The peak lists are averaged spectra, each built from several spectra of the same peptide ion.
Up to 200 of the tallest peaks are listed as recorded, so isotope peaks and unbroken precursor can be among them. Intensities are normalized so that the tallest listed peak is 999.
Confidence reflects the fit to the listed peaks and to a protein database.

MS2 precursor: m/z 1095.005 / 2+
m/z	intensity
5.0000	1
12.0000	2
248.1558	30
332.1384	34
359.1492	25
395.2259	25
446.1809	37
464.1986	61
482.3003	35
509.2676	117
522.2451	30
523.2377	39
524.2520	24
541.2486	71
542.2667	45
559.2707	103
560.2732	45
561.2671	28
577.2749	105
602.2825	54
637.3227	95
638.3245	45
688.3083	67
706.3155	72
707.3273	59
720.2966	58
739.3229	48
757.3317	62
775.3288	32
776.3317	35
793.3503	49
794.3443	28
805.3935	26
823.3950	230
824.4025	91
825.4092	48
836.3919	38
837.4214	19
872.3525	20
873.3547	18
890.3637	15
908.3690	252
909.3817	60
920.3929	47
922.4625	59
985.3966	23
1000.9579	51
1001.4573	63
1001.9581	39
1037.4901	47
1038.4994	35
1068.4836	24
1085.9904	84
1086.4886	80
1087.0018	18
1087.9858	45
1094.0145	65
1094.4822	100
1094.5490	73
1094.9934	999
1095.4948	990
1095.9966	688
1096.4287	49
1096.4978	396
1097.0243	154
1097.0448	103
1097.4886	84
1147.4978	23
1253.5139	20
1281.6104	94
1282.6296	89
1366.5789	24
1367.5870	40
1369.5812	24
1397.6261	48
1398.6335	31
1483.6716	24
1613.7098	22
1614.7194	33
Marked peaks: y2 (248.16), y3 (395.23), y4 (509.27), y5 (637.32), y6 (823.40), y7 (922.46), y8 (1037.49), y10 (1281.61), y12 (1483.67), y17++ (1000.96), b5 (464.20), b6 (577.27), b7 (706.32), b8 (793.35), b9 (908.37), b13 (1366.58), y6-H2O (805.39), b4-H2O (359.15), b5-H2O (446.18), b6-H2O (559.27), b7-H2O (688.31), b8-H2O (775.33), b9-H2O (890.36), precursor-H2O++ (1085.99), precursor++ (1094.99), b6-H2O iso1 (560.27), b6-H2O iso2 (561.27), y5 iso1 (638.32), b7 iso1 (707.33), b8 iso1 (794.34), y6 iso1 (824.40), y6 iso2 (825.41), b9 iso1 (909.38), y17++ iso1 (1001.46), y17++ iso2 (1001.96), y8 iso1 (1038.50), precursor-H2O++ iso1 (1086.49), precursor-H2O++ iso2 (1087.00), precursor++ iso1 (1095.49), precursor++ iso2 (1096.00), precursor++ iso3 (1096.50), y10 iso1 (1282.63), b13 iso1 (1367.59)
Best candidate: TSSTSIESDPFDVWQNFTK, probability 0.99
Modified residues: none
Share of listed intensity explained: 78%
Residues the ladder does not order: T1-S2, S3-S5, P10-F11, T18-K19

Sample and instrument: The biological source of the sample is Zea mays. Fragmentation used: CID.